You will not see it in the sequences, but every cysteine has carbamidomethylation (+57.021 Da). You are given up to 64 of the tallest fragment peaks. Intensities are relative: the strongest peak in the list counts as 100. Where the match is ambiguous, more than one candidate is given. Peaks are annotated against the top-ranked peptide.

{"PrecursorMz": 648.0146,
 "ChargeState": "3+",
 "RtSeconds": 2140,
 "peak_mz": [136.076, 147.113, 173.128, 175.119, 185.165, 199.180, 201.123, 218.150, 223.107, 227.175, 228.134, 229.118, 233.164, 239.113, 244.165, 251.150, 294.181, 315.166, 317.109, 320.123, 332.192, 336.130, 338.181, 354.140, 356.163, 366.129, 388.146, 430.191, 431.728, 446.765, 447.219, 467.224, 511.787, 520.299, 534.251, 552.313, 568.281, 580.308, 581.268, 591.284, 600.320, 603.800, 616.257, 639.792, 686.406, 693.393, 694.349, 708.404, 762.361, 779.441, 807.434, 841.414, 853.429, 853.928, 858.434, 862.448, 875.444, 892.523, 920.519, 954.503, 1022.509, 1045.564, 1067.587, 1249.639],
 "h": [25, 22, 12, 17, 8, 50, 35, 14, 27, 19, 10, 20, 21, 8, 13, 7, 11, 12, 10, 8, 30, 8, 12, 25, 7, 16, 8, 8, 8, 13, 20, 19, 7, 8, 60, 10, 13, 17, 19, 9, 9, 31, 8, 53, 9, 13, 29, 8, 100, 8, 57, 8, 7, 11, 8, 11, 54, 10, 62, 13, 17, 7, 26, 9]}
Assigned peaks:
ion	m/z
y1 +K	147.113
y2 +A	218.150
y3 +N	332.192
y4 +D	447.219
y5 +S	534.251
y7 +DL	762.361
y8 +I	875.444
y9 +F	1022.509
y11 +NL	1249.639
y15 2+	858.434
b2 +IL	227.175
b5 +SEH	580.308
b6 +L	693.393
b7 +N	807.434
b8 +L	920.519
b9 +F	1067.587
y2-NH3	201.123
y3-NH3	315.166
y4-NH3	430.191
a2	199.180
a5	552.313
a7	779.441
a8	892.523
LN internal	228.134
ID internal	229.118
HL internal	251.150
SDN internal	317.109
SEH-H2O internal	336.130
SEH internal	354.140
SDNA internal	388.146
LSEH internal	467.224
Likeliest peptide: ILSEHLNLFIDLSDNAK (0.99)
PTMs: none; Monoisotopic mass: 1941.0207 Da; Precursor mass error: +0.6 ppm; Intensity explained: 62%; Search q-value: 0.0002; Organism: Acetivibrio thermocellus

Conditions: Digest: trypsin. The mass spectrometer used was Q Exactive, with HCD as the fragmentation method.